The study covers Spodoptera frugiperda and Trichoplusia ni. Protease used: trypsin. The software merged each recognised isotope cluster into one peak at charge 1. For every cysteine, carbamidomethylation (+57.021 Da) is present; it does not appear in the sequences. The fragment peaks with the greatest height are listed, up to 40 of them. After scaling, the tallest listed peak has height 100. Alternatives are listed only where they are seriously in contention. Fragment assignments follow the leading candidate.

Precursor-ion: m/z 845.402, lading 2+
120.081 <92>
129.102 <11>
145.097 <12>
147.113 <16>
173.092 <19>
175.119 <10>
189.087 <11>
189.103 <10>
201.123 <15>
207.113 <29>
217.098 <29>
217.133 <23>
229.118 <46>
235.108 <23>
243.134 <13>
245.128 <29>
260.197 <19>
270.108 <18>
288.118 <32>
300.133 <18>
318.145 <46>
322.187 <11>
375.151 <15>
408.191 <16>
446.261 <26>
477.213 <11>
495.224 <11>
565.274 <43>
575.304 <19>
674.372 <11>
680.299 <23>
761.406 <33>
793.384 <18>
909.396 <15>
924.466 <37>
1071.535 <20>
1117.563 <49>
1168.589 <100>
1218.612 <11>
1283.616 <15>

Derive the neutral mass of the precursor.
Take the m/z, subtract 1.00728, multiply what remains by 2, and you get 1688.789 Da.

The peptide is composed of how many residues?
A total of 15 residues.

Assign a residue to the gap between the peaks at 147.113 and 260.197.
The spacing comes out at 113.084. That corresponds to leucine or isoleucine (L/I), residue mass 113.084.

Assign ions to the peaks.
147.113 is y1; 260.197 is y2; 446.261 is y4; 575.304 is y5; 674.372 is y6; 761.406 is y7; 924.466 is y8; 1071.535 is y9; 1168.589 is y10; 1283.616 is y11; 235.108 is b2; 129.102 is y1-H2O; 217.098 is b2-H2O; 318.145 is b3-H2O; 207.113 is a2; 145.097 is int(TA-CO); 173.092 is int(TA); 189.087 is int(ST); 201.123 is int(VE-CO); 217.133 is int(PF-CO); 229.118 is int(VE); 243.134 is int(EI); 245.128 is int(PF); 270.108 is int(TAD-H2O); 288.118 is int(TAD); 375.151 is int(STAD); 408.191 is int(PFY); 495.224 is int(PFYS); 120.081 is immonium F

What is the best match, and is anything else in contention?
FSTADPFYSVEGEIK [confident]

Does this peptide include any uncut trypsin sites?
None present.

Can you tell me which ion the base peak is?
m/z 1168.589 is labelled y10, which refers to the last 10 residues (PFYSVEGEIK), charge 1+.

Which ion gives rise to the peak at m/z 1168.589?
m/z 1168.589 is identified as y10, representing the last 10 residues (PFYSVEGEIK), charge 1+.

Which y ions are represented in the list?
y1, y2, y4, y5, y6, y7, y8, y9, y10 and y11.